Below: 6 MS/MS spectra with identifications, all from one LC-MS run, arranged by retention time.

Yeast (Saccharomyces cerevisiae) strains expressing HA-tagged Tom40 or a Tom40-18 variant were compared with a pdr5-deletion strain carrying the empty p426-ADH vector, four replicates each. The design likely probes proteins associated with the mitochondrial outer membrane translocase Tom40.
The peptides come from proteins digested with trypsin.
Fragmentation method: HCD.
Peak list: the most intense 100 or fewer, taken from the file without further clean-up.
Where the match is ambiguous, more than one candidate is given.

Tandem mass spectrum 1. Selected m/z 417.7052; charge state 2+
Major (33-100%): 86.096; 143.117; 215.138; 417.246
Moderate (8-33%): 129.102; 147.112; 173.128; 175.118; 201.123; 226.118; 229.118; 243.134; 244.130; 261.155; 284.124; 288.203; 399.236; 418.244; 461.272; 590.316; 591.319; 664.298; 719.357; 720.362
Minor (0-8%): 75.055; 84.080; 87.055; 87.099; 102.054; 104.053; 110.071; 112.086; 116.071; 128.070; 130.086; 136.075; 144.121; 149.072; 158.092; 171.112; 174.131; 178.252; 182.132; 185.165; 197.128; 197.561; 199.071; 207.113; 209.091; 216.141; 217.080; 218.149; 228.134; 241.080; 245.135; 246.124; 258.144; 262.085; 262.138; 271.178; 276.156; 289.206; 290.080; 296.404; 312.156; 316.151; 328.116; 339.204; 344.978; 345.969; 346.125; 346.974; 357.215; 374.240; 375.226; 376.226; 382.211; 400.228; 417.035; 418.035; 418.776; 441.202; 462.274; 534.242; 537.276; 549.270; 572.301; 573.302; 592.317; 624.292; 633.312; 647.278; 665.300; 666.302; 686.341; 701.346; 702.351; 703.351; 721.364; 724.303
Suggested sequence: GIDC[+71.0371]VEK
Probability: 0.90
Competing matches: -
Fragment assignments:
- 147.112: y1
- 276.156: y2
- 375.226: y3
- 549.270: y4
- 664.298: y5
- 171.112: b2
- 129.102: y1-H2O
- 130.086: y1-NH3
- 357.215: y3-H2O
- 647.278: y5-NH3
- 143.117: a2
- 258.144: a3
- 84.080: imm. K-NH3
- 86.096: imm. L/I
- 102.054: imm. E
- 87.099: imm. L/I 13C
- 144.121: a2 13C
- 665.300: y5 13C
- 666.302: y5 13C2

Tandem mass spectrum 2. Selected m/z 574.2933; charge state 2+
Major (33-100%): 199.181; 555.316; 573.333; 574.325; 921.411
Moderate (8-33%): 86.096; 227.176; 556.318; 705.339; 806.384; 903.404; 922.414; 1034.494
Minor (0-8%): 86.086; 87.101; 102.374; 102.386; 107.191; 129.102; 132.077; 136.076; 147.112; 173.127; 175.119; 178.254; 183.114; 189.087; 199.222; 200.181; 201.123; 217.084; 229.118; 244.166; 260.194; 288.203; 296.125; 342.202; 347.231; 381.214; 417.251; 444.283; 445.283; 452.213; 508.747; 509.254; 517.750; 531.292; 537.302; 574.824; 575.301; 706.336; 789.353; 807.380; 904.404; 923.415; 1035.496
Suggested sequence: LLDTC[+71.0371]NEIR
Probability: 0.90
Competing matches: -
Fragment assignments:
- 175.119: y1
- 288.203: y2
- 417.251: y3
- 531.292: y4
- 705.339: y5
- 806.384: y6
- 921.411: y7
- 1034.494: y8
- 517.750: y8(2+)
- 227.176: b2
- 342.202: b3
- 789.353: y6-NH3
- 903.404: y7-H2O
- 508.747: y8-H2O(2+)
- 199.181: a2
- 189.087: internal DT-CO
- 201.123: internal LD-CO
- 217.084: internal DT
- 229.118: internal LD
- 86.096: imm. L/I
- 87.101: imm. L/I 13C
- 509.254: y8-H2O(2+) 13C
- 807.380: y6 13C
- 904.404: y7-H2O 13C
- 922.414: y7 13C
- 923.415: y7 13C2
- 1035.496: y8 13C

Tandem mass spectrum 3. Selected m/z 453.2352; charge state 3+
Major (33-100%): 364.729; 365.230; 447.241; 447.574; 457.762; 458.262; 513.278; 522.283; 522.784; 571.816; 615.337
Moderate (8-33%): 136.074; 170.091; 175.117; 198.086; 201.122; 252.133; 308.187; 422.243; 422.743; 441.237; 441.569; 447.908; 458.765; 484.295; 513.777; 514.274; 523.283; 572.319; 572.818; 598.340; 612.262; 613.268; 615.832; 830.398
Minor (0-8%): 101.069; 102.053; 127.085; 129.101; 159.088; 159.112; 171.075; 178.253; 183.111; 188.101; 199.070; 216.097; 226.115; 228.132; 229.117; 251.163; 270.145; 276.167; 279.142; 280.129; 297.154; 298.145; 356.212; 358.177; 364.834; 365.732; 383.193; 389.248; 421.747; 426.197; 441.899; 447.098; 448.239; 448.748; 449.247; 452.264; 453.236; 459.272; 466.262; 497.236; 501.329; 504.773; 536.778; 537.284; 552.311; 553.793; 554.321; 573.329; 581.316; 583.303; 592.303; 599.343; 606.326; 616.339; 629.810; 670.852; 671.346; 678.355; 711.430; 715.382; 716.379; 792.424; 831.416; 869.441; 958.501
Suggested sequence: VWNKDYYITR
Probability: 0.90
Competing matches: -
PTMs: none; Molecular formula: C64H92N16O17; Theoretical neutral mass: 1356.6826 Da; Matched intensity: 6%
Fragment assignments:
- 175.117: y1
- 276.167: y2
- 389.248: y3
- 552.311: y4
- 715.382: y5
- 830.398: y6
- 958.501: y7
- 536.778: y8(2+)
- 629.810: y9(2+)
- 592.303: b9(2+)
- 453.236: precursor(3+)
- 136.074: imm. Y
- 716.379: y5 13C

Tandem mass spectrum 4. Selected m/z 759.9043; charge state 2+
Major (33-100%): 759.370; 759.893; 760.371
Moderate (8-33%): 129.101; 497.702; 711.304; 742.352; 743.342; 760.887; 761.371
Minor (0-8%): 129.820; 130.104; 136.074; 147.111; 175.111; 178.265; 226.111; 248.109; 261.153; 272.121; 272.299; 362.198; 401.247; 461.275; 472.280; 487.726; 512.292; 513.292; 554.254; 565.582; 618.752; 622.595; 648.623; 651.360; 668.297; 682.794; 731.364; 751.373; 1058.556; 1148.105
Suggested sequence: KGDESITIVDVTNK
Probability: 0.90
Competing matches: -
PTMs: none; Molecular formula: C64H111N17O25; Theoretical neutral mass: 1517.7937 Da; Matched intensity: 9%
Fragment assignments:
- 147.111: y1
- 261.153: y2
- 362.198: y3
- 461.275: y4
- 731.364: b7
- 1058.556: b10
- 129.101: y1-H2O
- 130.104: y1-H2O 13C

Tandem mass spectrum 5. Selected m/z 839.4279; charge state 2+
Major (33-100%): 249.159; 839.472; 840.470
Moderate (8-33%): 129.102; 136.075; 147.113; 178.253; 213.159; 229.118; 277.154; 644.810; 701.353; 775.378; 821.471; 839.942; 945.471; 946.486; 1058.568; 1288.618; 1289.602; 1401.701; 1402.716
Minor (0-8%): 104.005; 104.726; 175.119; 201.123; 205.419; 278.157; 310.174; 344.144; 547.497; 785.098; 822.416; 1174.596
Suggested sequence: LYLDDLGLHNDVYK
Probability: 0.99
Competing matches: -
PTMs: none; Molecular formula: C77H116N18O24; Theoretical neutral mass: 1676.8410 Da; Matched intensity: 48%
Fragment assignments:
- 147.113: y1
- 310.174: y2
- 775.378: y6
- 945.471: y8
- 1058.568: y9
- 1288.618: y11
- 644.810: y11(2+)
- 1401.701: y12
- 701.353: y12(2+)
- 277.154: b2
- 129.102: y1-H2O
- 249.159: a2
- 201.123: internal LD-CO
- 229.118: internal LD
- 344.144: internal LDD
- 136.075: imm. Y
- 278.157: b2 13C

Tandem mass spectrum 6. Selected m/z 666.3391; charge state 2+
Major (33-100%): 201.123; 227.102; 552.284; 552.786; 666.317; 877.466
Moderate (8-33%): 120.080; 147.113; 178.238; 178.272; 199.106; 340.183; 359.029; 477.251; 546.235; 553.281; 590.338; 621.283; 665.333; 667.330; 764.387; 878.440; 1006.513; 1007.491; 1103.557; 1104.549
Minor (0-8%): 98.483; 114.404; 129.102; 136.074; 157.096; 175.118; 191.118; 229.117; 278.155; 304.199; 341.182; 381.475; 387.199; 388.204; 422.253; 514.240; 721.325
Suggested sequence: DLPELC[+71.0371]IAQMK
Probability: 0.90
Competing matches: -
Fragment assignments:
- 147.113: y1
- 278.155: y2
- 477.251: y4
- 590.338: y5
- 764.387: y6
- 877.466: y7
- 1006.513: y8
- 1103.557: y9
- 552.284: y9(2+)
- 229.117: b2
- 129.102: y1-H2O
- 388.204: y3-H2O
- 201.123: a2
- 227.102: internal PE
- 552.786: y9(2+) 13C